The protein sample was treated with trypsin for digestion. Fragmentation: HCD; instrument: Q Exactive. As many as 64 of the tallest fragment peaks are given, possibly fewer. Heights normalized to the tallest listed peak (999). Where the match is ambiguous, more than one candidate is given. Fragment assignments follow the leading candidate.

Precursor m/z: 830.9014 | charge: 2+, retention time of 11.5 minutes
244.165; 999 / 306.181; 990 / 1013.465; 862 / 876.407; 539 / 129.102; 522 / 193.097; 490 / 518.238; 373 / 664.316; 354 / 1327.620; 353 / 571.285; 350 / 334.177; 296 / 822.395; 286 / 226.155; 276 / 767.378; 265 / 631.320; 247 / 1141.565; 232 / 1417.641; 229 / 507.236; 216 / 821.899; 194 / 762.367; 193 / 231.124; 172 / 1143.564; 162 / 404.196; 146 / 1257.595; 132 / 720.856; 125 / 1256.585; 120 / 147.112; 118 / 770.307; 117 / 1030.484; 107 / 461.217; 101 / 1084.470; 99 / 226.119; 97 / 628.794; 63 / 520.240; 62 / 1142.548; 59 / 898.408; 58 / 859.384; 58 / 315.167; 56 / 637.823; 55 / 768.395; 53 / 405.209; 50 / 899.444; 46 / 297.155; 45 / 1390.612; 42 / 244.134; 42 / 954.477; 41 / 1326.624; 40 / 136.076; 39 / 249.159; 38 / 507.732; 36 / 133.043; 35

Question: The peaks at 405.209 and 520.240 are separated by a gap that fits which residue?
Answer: A difference of 115.031 is observed; it matches aspartate (D), residue mass 115.027.

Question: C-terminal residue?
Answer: Lysine, K.

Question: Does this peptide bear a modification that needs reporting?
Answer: Yes - carbamidomethylation on the N-terminus and carbamidomethylation on C12.

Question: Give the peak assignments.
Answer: 129.10 = y1-H2O, 133.04 = imm. C(cam), 136.08 = imm. Y, 147.11 = y1, 193.10 = a1, 226.16 = y2-H2O, 244.17 = y2, 306.18 = a2, 315.17 = int(ADK), 334.18 = b2, 404.20 = y3, 405.21 = b3, 461.22 = y4, 507.24 = y9 2+, 518.24 = y5, 520.24 = b4, 571.29 = y10 2+, 628.79 = y11 2+, 631.32 = y6, 664.32 = y12 2+, 720.86 = y13 2+, 762.37 = y7, 767.38 = b6-H2O, 821.90 = precursor-H2O 2+, 822.40 = precursor-NH3 2+, 859.38 = y8-NH3, 876.41 = y8, 899.44 = b7, 1013.47 = y9, 1030.48 = b8, 1141.57 = y10, 1143.56 = b9, 1256.59 = y11, 1257.60 = b11, 1327.62 = y12, 1417.64 = b12

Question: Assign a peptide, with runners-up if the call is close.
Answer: [Carbamidomethyl]-YIADKHNMLGGC[Carbamidomethyl]PK, probability 0.85; else something else, probability 0.15

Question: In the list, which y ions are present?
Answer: y1, y2, y3, y4, y5, y6, y7, y8, y9, y10, y11, y12 and y13.

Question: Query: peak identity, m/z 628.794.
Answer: Ion y11 2+ is the peak at m/z 628.794: the last 11 residues (DKHNMLGGCPK), charge 2+.